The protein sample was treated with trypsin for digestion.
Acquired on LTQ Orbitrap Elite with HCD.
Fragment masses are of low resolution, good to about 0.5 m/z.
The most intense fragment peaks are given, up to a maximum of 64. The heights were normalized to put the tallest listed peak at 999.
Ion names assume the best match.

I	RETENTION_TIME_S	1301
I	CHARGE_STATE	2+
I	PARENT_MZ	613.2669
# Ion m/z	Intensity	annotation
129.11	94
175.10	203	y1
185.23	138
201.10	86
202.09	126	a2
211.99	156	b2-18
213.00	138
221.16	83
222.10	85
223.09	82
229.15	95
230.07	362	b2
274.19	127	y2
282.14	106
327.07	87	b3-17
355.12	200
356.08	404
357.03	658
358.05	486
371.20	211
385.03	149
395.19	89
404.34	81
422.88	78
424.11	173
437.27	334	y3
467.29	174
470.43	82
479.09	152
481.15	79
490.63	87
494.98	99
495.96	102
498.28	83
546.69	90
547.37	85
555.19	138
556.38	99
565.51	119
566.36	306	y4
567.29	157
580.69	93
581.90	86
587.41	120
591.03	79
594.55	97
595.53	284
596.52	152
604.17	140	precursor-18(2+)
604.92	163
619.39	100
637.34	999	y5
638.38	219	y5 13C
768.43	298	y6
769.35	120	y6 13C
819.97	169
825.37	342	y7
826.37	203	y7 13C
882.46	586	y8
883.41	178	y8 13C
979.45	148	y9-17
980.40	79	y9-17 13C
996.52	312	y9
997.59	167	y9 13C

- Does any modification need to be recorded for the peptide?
  No modification to report.

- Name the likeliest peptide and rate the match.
  DNNGGMAEYVR
Match confidence: very strong, 99%
Alternative assignments: none

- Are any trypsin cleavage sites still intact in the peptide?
  Zero.

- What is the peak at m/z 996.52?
  m/z 996.52 represents y9, namely the last 9 residues (NGGMAEYVR), charge 1+.